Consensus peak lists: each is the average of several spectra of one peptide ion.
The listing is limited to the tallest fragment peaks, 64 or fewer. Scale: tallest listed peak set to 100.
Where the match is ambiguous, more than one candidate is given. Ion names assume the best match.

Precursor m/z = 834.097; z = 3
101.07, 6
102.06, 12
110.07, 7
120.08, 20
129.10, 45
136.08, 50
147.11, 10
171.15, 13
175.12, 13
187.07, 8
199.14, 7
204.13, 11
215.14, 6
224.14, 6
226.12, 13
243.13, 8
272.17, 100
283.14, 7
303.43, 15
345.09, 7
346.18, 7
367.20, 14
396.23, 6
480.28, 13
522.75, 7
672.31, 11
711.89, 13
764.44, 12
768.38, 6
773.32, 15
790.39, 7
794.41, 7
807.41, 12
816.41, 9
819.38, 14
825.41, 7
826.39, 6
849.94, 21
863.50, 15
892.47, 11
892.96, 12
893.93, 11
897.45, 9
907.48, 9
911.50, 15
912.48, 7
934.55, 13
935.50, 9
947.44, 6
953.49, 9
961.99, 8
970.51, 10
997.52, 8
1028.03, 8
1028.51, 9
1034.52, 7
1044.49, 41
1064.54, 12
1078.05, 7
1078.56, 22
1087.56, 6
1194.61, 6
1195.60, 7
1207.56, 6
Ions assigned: 175.12 -> y1 | 794.41 -> y7 | 1087.56 -> y10 | 892.47 -> y16 2+ | 970.51 -> y18 2+ | 1078.05 -> y20 2+ | 199.14 -> b2 | 346.18 -> b3 | 897.45 -> b17 2+ | 961.99 -> y18-NH3 2+ | 171.15 -> a2 | 110.07 -> imm H | 120.08 -> imm F | 136.08 -> imm Y | 892.96 -> y16 2+ isotope
Putative peptide: VVM(ox)TNGVFDILHAGHVSYLANAR
P(correct): 90%
PTMs: oxidation on M3
Formula: C111H174N32O32S
Calculated monoisotopic mass: 2499.2693 Da
Bonds covered: 8 of 22
Protein match: Bifunctional protein HldE (hldE, P76658)
Protein's organism: Escherichia coli
Stretches of unproven order: T4-N5, G6-V7, F8-A13, G14-V16, Y18-A22

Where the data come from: The specimen is from Escherichia coli. Ion dissociation was performed by HCD.